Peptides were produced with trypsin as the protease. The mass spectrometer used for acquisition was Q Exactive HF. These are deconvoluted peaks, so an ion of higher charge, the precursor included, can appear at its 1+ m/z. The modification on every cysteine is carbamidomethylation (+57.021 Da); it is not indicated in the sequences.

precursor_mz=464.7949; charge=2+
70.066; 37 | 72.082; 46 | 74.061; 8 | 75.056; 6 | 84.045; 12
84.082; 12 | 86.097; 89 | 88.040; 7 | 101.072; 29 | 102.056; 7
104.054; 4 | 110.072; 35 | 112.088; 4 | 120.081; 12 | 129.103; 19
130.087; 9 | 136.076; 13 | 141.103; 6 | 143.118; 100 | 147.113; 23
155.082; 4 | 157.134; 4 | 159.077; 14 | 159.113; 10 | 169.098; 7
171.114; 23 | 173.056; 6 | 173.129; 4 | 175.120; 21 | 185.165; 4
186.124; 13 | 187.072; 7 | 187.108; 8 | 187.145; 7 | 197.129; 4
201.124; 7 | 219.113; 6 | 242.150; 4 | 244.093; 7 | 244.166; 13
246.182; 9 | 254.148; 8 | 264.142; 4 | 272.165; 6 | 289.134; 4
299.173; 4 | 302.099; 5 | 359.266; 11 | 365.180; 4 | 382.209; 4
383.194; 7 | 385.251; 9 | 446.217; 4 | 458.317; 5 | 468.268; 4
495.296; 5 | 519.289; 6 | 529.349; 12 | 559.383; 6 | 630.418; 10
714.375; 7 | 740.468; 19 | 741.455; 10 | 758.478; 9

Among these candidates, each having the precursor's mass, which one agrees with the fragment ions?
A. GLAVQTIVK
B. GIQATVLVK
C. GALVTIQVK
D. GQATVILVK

The answer is GIQATVLVK, option B. Totals of matched b and y ions: 6 for A, 8 for B, 4 for C and 3 for D.

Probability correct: 0.99
Ions assigned:
143.118 → a2
86.097 → imm(L/I)
72.082 → imm(V)
101.072 → imm(Q)
147.113 → y1
171.114 → b2
740.468 → y7-18
129.103 → y1-18
84.082 → imm(K-17)
84.045 → imm(Q-17)
359.266 → y3
630.418 → y6
741.455 → y7-17
130.087 → y1-17
246.182 → y2
758.478 → y7
74.061 → imm(T)
201.124 → int TV
559.383 → y5
173.129 → int TV-28
299.173 → b3
242.150 → int IQ